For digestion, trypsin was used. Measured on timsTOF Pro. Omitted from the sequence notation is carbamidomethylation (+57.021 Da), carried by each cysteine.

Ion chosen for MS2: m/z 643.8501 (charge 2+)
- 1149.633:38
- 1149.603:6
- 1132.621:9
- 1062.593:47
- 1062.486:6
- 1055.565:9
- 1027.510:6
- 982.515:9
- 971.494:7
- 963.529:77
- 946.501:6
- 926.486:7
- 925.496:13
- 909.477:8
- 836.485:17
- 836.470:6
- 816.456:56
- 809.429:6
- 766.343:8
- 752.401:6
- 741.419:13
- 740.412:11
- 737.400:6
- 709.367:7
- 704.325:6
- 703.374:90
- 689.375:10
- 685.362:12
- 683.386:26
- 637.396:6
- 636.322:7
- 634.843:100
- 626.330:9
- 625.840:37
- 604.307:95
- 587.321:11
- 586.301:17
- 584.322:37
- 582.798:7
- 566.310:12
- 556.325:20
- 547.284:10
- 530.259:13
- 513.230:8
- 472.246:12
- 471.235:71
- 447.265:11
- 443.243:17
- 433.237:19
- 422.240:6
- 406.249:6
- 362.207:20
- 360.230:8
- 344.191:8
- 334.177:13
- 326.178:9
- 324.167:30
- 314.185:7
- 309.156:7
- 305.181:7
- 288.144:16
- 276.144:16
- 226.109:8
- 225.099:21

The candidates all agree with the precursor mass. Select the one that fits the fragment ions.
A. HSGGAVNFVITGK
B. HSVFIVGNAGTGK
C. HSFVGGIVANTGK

Option: B; peptide: HSVFIVGNAGTGK.

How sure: firm
Identified fragments: 634.843 (parent-H2O 2+), 604.307 (y7), 703.374 (y8), 963.529 (y10), 471.235 (b4), 816.456 (y9), 1062.593 (y11), 1149.633 (y12), 584.322 (b5), 324.167 (b3), 683.386 (b6), 225.099 (b2), 362.207 (y4), 556.325 (a5), 433.237 (y5), 443.243 (a4), 586.301 (y7-H2O), 925.496 (b9), 530.259 (y6-NH3), 334.177 (internal SVF), 566.310 (b5-H2O), 685.362 (y8-H2O), 740.412 (b7), 547.284 (y6), 1132.621 (y12-NH3), 982.515 (b10), 344.191 (y4-H2O), 360.230 (internal VFI), 305.181 (y3), 946.501 (y10-NH3)